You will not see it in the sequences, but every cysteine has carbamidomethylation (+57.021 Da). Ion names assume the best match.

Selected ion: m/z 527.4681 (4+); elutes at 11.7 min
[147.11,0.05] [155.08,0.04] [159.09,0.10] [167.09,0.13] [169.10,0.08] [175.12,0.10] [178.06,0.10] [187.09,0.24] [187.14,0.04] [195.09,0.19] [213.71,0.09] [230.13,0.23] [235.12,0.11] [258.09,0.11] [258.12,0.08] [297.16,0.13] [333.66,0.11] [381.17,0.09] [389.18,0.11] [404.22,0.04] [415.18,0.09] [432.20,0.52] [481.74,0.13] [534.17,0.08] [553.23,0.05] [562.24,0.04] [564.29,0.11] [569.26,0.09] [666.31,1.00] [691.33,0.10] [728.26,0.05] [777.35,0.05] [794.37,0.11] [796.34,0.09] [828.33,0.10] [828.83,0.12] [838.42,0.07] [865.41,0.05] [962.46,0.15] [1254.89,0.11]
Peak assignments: imm. W 159.09, int(GH-CO) 167.09, int(PA) 169.10, y1 175.12, int(GH) 195.09, a2 230.13, int(HP) 235.12, int(PC) 258.09, b2 258.12, int(PAQ) 297.16, y5^2 333.66, int(WGH) 381.17, y6-NH3^2 389.18, y3-NH3 415.18, y3 432.20, y8^2 481.74, int(PCEM[Oxidation]) 534.17, y9-NH3^2 553.23, y4 569.26, y5 666.31, y6-NH3 777.35, y6 794.37, y13-CH4SO^2 796.34, y13^2 828.33, y13^2 iso1 828.83, y7 865.41, y8 962.46
Proposed peptide: AWGHPCEM[Oxidation]CPAQPHPCR [99%]
PTMs: oxidation on M8
Monoisotopic mass: 2105.8441 Da
Organism: Homo sapiens
Neutral mass: 2105.843 Da

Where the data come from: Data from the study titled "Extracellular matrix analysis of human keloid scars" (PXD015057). This sample is of Homo sapiens origin. The sample: material: dermis (de-epithelialized skin); extract: 0.5 M sodium chloride (loosely bound ECM fraction). Peptides were produced with trypsin as the protease. The data come from Q Exactive.